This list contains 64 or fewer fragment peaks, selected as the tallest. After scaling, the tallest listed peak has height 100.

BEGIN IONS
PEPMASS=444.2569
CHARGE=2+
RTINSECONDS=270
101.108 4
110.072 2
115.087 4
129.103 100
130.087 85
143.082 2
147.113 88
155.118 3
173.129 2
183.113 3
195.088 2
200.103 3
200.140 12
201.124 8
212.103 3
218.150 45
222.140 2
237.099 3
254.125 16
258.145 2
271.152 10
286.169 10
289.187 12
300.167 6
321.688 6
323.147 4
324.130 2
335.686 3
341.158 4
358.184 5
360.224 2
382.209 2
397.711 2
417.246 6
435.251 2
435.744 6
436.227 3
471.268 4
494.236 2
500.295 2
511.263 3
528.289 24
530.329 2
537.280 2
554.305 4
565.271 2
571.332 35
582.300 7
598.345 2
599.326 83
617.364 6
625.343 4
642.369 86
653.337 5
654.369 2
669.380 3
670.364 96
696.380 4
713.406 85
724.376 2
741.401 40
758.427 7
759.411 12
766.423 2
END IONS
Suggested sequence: NRSIGAAAK (prob. 0.99)
Molecular formula: C36H66N14O12; Theoretical neutral mass: 886.4985 Da; Mass error: +0.9 ppm; Protein: Heat shock 70 kDa protein 4 (Hspa4, Q61316); Species: Mus musculus; Observed mass: 886.499 Da; Order not fixed by the main ion series: N1-R2
Fragment matches:
101.108 K immonium
115.087 internal AA-CO
129.103 y1-H2O
130.087 y1-NH3
143.082 internal AA
147.113 y1
200.103 internal GAA
200.140 y2-H2O
201.124 y2-NH3
218.150 y2
254.125 b2-NH3
258.145 internal SIG
271.152 b2
289.187 y3
300.167 b6++
335.686 b7++
341.158 b3-NH3
358.184 b3
360.224 y4
417.246 y5
435.251 prec-H2O++
435.744 prec-NH3++
471.268 b4
500.295 a5
511.263 b5-NH3
528.289 b5
530.329 y6
571.332 a6
582.300 b6-NH3
599.326 b6
617.364 y7
642.369 a7
653.337 b7-NH3
670.364 b7
713.406 a8
724.376 b8-NH3
741.401 b8

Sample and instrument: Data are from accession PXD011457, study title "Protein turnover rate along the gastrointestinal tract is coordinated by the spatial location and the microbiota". The analysed material came from Mus musculus. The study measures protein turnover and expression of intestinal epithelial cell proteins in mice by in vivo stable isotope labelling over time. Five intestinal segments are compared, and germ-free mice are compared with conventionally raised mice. Conditions of this sample: treatment: germ-free. The digesting enzyme was trypsin. How were the ions fragmented? By HCD.